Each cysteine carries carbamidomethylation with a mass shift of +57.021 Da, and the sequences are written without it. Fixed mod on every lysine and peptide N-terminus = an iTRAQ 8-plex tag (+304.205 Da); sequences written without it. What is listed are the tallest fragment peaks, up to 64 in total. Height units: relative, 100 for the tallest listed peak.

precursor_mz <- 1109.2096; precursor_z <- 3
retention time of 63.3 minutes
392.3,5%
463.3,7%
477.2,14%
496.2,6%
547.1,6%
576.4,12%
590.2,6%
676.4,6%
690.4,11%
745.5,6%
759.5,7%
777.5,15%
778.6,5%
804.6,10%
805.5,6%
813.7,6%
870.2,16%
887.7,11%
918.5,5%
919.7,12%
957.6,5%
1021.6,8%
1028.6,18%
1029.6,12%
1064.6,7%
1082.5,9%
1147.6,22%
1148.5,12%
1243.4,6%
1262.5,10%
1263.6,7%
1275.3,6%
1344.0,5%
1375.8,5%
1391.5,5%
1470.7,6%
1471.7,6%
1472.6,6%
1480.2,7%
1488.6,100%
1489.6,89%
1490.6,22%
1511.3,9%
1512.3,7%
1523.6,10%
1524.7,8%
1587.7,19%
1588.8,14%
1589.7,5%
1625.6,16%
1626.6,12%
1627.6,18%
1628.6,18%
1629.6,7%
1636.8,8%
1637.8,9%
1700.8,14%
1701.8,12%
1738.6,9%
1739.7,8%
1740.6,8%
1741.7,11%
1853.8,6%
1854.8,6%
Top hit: SAINSPM[+15.9949]APALVDIHPEDTQLEENEER - very high, 99%
PTMs: oxidation on M7
Molecular formula: C133[13C]7H225N38[15N]O52S
Calculated monoisotopic mass: 3324.6087 Da
Precursor error: -0.5 ppm
Matched intensity: 65%
Bonds covered: 15 of 26
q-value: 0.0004
Stretches of unproven order: P6-M7, A8-V12, T19-E22, N24-R27
Assigned peaks:
392.3,5% b1
463.3,7% b2
477.2,14% unknown
496.2,6% unknown
547.1,6% y4
576.4,12% b3
590.2,6% unknown
676.4,6% y5
690.4,11% b4
745.5,6% unknown
759.5,7% b5-H2O
777.5,15% b5
778.6,5% b5 M+1
804.6,10% unknown
805.5,6% unknown
813.7,6% y13 2+
870.2,16% y14 2+
887.7,11% unknown
918.5,5% unknown
919.7,12% b15 2+
957.6,5% unknown
1021.6,8% b7
1028.6,18% unknown
1029.6,12% unknown
1064.6,7% unknown
1082.5,9% unknown
1147.6,22% y9
1148.5,12% y9 M+1
1243.4,6% unknown
1262.5,10% y10
1263.6,7% y10 M+1
1275.3,6% y22 2+
1344.0,5% unknown
1375.8,5% y24 2+
1391.5,5% y11
1470.7,6% y12-H2O
1471.7,6% y12-NH3
1472.6,6% b12
1480.2,7% unknown
1488.6,100% y12
1489.6,89% y12 M+1
1490.6,22% unknown
1511.3,9% unknown
1512.3,7% unknown
1523.6,10% unknown
1524.7,8% unknown
1587.7,19% b13
1588.8,14% b13 M+1
1589.7,5% unknown
1625.6,16% y13
1626.6,12% y13 M+1
1627.6,18% unknown
1628.6,18% unknown
1629.6,7% unknown
1636.8,8% unknown
1637.8,9% unknown
1700.8,14% b14
1701.8,12% b14 M+1
1738.6,9% y14
1739.7,8% y14 M+1
1740.6,8% unknown
1741.7,11% unknown
1853.8,6% y15
1854.8,6% y15 M+1

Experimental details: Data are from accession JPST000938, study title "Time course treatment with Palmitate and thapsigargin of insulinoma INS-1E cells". Sample from Rattus rattus. Sample details: material: INS-1E insulinoma cells; strain: INS-1E. Digestion protease: trypsin. Note that the data were acquired on LTQ Orbitrap Velos with CID fragmentation. Fragment masses are of low resolution, good to about 0.5 m/z.